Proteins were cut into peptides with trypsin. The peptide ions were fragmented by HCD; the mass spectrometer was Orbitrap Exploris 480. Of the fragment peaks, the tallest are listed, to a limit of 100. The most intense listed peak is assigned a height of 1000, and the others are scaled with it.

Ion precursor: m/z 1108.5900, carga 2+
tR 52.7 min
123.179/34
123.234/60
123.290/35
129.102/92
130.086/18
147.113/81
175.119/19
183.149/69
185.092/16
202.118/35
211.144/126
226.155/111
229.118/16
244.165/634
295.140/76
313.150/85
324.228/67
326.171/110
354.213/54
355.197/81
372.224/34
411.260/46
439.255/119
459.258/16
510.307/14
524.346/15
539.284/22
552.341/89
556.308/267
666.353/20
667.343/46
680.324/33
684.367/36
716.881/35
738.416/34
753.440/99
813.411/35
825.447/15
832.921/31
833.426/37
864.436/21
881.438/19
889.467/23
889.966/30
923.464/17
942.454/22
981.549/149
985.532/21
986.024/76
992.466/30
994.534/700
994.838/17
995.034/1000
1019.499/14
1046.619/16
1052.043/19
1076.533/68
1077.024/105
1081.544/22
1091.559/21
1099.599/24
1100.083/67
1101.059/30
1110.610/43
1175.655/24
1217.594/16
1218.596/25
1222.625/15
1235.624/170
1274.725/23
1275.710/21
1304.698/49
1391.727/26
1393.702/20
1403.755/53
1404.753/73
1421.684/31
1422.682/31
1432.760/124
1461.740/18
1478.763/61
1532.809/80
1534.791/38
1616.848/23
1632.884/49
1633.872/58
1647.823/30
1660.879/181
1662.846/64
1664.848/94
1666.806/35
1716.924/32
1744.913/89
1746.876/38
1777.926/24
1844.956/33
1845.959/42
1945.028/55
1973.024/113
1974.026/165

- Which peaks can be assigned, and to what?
  147.113 [y1] | 244.165 [y2] | 372.224 [y3] | 459.258 [y4] | 556.308 [y5] | 684.367 [y6] | 813.411 [y7] | 942.454 [y8] | 1235.624 [y11] | 1391.727 [y12] | 1478.763 [y13] | 1664.848 [y14] | 832.921 [y14^2+] | 1777.926 [y15] | 889.467 [y15^2+] | 994.534 [y17^2+] | 1052.043 [y18^2+] | 229.118 [b2] | 326.171 [b3] | 439.255 [b4] | 552.341 [b5] | 738.416 [b6] | 825.447 [b7] | 981.549 [b8] | 1175.655 [b10] | 1274.725 [b11] | 1403.755 [b12] | 1532.809 [b13] | 1660.879 [b14] | 1844.956 [b16] | 1973.024 [b17] | 129.102 [y1-18] | 130.086 [y1-17] | 226.155 [y2-18] | 354.213 [y3-18] | 355.197 [y3-17] | 539.284 [y5-17] | 666.353 [y6-18] | 667.343 [y6-17] | 1218.596 [y11-17] | 1461.740 [y13-17] | 1647.823 [y14-17] | 985.532 [y17-18^2+] | 986.024 [y17-17^2+] | 411.260 [a4] | 524.346 [a5] | 1632.884 [a14] | 1945.028 [a17] | 1100.083 [parent-17^2+] | 183.149 [int. PL-28] | 185.092 [int. PS] | 211.144 [int. PL] | 295.140 [int. QPS-18] | 313.150 [int. QPS] | 324.228 [int. PLI] | 510.307 [int. PLIW] | 680.324 [int. PPVEEQ] | 753.440 [int. PLIWSR] | 833.426 [y14^2+ 13C] | 889.966 [y15^2+ 13C] | 995.034 [y17^2+ 13C] | 1404.753 [b12 13C] | 1845.959 [b16 13C] | 1974.026 [b17 13C]

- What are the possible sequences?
  LDPLIWSRPPVEEQPSQPK [99%]